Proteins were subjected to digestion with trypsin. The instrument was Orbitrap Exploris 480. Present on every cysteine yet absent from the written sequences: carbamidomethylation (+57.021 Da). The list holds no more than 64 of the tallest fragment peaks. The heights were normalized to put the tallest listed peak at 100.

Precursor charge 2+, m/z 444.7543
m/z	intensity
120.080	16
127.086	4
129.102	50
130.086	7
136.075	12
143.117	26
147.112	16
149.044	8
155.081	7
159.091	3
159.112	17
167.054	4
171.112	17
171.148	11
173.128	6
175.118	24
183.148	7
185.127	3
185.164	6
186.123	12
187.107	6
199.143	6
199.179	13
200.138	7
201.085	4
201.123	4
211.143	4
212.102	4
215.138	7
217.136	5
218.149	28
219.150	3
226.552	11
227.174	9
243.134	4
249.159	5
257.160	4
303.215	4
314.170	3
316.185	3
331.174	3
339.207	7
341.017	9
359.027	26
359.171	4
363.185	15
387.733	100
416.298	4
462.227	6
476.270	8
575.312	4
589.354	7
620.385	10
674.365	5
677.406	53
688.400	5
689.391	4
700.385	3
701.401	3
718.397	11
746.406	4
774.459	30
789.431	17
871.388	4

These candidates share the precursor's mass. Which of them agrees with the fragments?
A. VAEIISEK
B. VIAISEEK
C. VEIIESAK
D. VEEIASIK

A, which is VAEIISEK.

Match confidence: 99%
Fragment assignments: 147.112 y1, 363.185 y3, 476.270 y4, 589.354 y5, 718.397 y6, 789.431 y7, 171.112 b2, 129.102 y1-H2O, 130.086 y1-NH3, 700.385 y6-H2O, 143.117 a2